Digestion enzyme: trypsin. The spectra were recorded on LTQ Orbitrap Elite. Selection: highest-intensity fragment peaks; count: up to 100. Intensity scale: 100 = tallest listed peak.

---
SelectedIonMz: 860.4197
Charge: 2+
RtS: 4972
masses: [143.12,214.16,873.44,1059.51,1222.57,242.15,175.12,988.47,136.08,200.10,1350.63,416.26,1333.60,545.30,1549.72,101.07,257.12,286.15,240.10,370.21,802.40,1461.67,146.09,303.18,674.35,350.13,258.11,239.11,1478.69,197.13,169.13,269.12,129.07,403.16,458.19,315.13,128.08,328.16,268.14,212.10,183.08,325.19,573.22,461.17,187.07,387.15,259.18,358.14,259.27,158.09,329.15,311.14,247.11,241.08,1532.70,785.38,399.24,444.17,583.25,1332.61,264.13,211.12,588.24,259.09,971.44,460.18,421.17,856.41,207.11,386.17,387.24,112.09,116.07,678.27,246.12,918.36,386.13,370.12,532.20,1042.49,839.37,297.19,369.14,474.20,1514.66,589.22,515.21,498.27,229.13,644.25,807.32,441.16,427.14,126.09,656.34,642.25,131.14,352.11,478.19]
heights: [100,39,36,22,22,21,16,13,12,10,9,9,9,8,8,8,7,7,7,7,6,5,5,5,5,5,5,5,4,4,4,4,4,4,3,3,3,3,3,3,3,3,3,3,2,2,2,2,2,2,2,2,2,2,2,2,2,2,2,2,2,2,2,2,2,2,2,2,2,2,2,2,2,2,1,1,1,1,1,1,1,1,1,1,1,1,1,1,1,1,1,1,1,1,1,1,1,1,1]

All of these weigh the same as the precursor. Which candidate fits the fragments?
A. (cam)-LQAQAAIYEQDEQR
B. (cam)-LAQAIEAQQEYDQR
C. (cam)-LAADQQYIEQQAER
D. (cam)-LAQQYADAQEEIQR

Option D.

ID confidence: highly likely, 90%
Annotation: 143.12 a1+; 214.16 a2+; 873.44 y7+; 1059.51 y9+; 1222.57 y10+; 242.15 b2+; 175.12 y1+; 988.47 y8+; 136.08 imm Y; 200.10 int(AQ); 1350.63 y11+; 416.26 y3+; 1333.60 y11-NH3+; 545.30 y4+; 1549.72 y13+; 101.07 imm Q; 257.12 int(QQ); 286.15 y2-NH3+; 240.10 int(QE-H2O); 370.21 b3+; 802.40 y6+; 1461.67 y12-NH3+; 303.18 y2+; 674.35 y5+; 350.13 int(YAD); 258.11 int(QE); 1478.69 y12+; 458.19 int(AQEE); 315.13 int(DAQ); 328.16 int(AQQ); 187.07 int(AD); 387.15 int(QEE); 158.09 y1-NH3+; 329.15 int(AQE); 311.14 int(AQE-H2O); 241.08 int(EE-H2O); 1532.70 y13-NH3+; 785.38 y6-NH3+; 399.24 y3-NH3+; 444.17 int(DAQE); 1332.61 y11-H2O+; 259.09 int(EE); 971.44 y8-NH3+; 421.17 int(YADA); 856.41 y7-NH3+; 386.17 int(ADAQ); 112.09 imm R-NH3; 1042.49 y9-NH3+; 369.14 int(QEE-H2O); 498.27 b4+; 229.13 int(QQ-CO); 656.34 y5-H2O+; 478.19 int(QYAD)